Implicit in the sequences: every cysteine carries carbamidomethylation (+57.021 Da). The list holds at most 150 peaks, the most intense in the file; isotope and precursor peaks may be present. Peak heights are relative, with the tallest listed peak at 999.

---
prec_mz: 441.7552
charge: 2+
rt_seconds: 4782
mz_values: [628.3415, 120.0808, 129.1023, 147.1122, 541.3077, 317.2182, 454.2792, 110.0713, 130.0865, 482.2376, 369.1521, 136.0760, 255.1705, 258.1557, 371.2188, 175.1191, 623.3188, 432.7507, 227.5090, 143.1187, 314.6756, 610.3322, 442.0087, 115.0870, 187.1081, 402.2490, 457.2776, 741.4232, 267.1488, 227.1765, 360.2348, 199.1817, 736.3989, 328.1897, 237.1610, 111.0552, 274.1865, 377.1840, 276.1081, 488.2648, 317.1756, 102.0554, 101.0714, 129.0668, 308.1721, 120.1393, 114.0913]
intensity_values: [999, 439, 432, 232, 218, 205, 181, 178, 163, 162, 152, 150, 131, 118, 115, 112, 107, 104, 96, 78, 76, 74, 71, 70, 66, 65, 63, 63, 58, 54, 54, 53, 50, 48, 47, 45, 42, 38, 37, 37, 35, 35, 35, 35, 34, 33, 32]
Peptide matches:
* [Formyl]-LLSSHGIK - 80%
Peak assignments:
| m/z | ion |
|---|---|
| 147.11 | y1 |
| 317.22 | y3 |
| 454.28 | y4 |
| 541.31 | y5 |
| 628.34 | y6 |
| 314.68 | y6++ |
| 741.42 | y7 |
| 371.22 | y7++ |
| 255.17 | b2 |
| 623.32 | b6 |
| 736.40 | b7 |
| 129.10 | y1-H2O |
| 130.09 | y1-NH3 |
| 610.33 | y6-H2O |
| 237.16 | b2-H2O |
| 114.09 | a1 |
| 227.18 | a2 |
| 432.75 | precursor-H2O++ |
| 308.17 | HGI internal |
| 369.15 | SSHG internal |
| 110.07 | H immonium |

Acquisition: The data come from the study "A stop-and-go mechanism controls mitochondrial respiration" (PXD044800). Sample organism: Saccharomyces cerevisiae. The study asks how assembly of respiratory complex IV and ATP synthase (complex V) is coordinated in yeast mitochondria, identifying the protein Mra1 as a brake on complex IV assembly. Mitochondria from wild-type and knockout yeast were analysed by complexome profiling (blue-native gel slices) and by differential label-free proteomics of triplicate mitochondrial preparations. Sample conditions: material: mitochondria. The peptides come from proteins digested with trypsin. Spectrometer: Orbitrap Exploris 480.